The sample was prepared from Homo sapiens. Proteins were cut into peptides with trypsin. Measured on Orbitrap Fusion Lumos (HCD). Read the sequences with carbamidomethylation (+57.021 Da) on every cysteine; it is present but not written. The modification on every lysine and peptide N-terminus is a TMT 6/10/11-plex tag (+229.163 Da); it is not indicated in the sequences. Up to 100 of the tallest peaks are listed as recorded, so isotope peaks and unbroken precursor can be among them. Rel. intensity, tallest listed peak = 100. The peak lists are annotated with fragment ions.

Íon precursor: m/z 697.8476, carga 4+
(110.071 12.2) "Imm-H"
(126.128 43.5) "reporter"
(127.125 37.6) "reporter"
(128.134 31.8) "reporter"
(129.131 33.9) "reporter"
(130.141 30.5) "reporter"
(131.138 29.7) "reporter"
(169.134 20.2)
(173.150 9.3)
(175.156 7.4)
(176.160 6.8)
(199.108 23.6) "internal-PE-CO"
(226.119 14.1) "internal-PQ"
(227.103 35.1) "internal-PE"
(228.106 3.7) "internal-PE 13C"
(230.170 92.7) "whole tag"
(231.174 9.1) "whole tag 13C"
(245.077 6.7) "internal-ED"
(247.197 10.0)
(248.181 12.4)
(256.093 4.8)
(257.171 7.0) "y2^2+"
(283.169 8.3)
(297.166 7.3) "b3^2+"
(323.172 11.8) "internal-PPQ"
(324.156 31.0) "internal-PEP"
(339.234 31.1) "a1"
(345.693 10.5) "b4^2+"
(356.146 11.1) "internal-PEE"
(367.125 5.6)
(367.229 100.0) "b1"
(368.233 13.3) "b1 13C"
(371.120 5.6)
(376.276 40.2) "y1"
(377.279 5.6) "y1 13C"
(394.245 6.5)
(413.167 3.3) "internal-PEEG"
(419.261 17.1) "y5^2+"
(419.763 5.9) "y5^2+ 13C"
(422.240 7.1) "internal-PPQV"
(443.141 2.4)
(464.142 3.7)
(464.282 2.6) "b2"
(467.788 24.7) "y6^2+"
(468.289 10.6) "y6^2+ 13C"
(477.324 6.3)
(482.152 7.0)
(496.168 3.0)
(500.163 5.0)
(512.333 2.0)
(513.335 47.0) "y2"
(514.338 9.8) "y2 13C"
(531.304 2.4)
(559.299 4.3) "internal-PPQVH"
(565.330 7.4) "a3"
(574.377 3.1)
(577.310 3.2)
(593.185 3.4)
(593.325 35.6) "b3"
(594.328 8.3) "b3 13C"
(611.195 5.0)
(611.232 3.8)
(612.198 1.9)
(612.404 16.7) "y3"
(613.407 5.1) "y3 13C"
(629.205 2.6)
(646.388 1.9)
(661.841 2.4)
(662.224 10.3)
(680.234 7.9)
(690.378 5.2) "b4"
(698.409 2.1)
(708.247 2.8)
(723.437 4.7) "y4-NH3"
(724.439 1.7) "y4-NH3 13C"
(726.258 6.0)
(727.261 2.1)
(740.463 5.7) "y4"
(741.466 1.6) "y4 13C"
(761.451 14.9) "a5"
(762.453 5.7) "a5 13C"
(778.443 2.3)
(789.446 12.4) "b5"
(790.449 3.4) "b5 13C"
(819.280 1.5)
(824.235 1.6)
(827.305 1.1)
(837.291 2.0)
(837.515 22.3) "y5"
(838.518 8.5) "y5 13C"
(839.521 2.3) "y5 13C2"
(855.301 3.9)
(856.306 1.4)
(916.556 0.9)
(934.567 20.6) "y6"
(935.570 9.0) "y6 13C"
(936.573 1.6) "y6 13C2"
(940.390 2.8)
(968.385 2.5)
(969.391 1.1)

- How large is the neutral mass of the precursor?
  2787.361 Da, i.e. (m/z − 1.00728) × 4.

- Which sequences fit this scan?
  {"HPEPVPEEGS(ph)EDELPPQVHK": 0.99}

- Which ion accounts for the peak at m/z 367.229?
  The peak at m/z 367.229 comes from b1, that is, the first residue (H), charge 1+.